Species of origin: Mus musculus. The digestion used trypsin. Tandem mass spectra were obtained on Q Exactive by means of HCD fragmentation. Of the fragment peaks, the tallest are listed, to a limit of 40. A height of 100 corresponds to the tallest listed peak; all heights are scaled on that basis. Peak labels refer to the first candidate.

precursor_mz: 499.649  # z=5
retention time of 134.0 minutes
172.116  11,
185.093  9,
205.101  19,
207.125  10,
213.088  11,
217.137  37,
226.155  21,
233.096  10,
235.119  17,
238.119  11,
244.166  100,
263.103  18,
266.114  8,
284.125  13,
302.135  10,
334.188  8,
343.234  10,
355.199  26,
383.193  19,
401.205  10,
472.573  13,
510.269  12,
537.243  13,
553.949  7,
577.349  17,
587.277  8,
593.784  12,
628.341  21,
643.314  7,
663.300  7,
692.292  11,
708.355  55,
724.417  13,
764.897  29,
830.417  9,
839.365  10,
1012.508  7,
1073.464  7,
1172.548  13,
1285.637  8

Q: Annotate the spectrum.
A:
244.166 → y(2) +PK
343.234 → y(3) +V
577.349 → y(5) +PH
724.417 → y(6) +F
628.341 → y(11)++
708.355 → y(12)++ +C(+57.02)
472.573 → y(12)+++
764.897 → y(13)++ +I
510.269 → y(13)+++
830.417 → y(14)++ +M
553.949 → y(14)+++
302.135 → b(3) +ETA
401.205 → b(4) +V
663.300 → b(6) +FD
226.155 → y(2)-H2O
213.088 → b(2)-H2O
284.125 → b(3)-H2O
383.193 → b(4)-H2O
205.101 → internal TM-CO
207.125 → internal PH-CO
233.096 → internal TM
235.119 → internal PH
263.103 → internal FD
334.188 → internal PHV

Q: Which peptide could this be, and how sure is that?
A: ETAVFDATMIC(+57.02)SGHHIFPHVPK (99%)

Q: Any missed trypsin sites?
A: Count: 0.

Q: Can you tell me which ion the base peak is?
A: m/z 244.166: y(2), the last 2 residues (PK), charge 1+.

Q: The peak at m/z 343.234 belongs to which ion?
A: m/z 343.234 is identified as y(3), representing the last 3 residues (VPK), charge 1+.

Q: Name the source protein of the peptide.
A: Flavin-containing monooxygenase 3 (Fmo3, P97501), residues 136 to 157.